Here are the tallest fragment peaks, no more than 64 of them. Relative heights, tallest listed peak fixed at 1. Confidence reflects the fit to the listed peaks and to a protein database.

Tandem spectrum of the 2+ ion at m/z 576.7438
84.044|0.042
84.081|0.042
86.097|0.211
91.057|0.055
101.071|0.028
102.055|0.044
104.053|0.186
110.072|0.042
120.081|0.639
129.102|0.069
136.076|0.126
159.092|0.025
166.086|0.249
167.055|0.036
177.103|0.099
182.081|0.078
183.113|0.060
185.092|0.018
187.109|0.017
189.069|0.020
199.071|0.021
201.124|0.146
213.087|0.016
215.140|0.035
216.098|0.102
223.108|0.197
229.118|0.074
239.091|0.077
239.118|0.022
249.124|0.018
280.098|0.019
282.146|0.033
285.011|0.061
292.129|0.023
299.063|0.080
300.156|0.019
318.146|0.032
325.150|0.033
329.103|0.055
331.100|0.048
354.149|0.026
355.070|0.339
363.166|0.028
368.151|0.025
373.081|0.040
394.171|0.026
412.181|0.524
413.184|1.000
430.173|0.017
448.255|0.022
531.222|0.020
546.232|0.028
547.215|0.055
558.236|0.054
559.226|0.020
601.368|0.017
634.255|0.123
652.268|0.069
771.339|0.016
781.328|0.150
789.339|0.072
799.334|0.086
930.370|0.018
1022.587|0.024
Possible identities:
1. HTPDNSFMGF (prob. 0.99)
Modifications: none | Theoretical neutral mass: 1151.4706 Da | Precursor mass error: +2.1 ppm | Cleavages seen: 5 of 9 | Protein match: Alpha-1,6-mannosylglycoprotein 6-beta-N-acetylglucosaminyltransferase B (MGAT5B, Q3V5L5) | Protein positions: 432-441 | Residues the ladder does not order: H1-T2, P3-S6
Fragment ions: 166.086 (y1 +F), 223.108 (y2 +G), 354.149 (y3 +M), 239.118 (b2 +HT), 652.268 (b6), 799.334 (b7 +F), 930.370 (b8 +M), 547.215 (b5-H2O), 634.255 (b6-H2O), 781.328 (b7-H2O), 771.339 (a7), 104.053 (immonium M), 110.072 (immonium H), 120.081 (immonium F)

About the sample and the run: Organism of origin: Homo sapiens. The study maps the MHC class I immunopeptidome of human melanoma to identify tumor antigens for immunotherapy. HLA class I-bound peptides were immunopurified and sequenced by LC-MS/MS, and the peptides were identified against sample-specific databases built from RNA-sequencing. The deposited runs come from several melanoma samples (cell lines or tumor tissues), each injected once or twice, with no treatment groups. Recorded for this sample: extract: MHC class I immunoprecipitated peptides. No protease digestion was performed before the peptides were measured. Tandem mass spectra were obtained on orbitrap.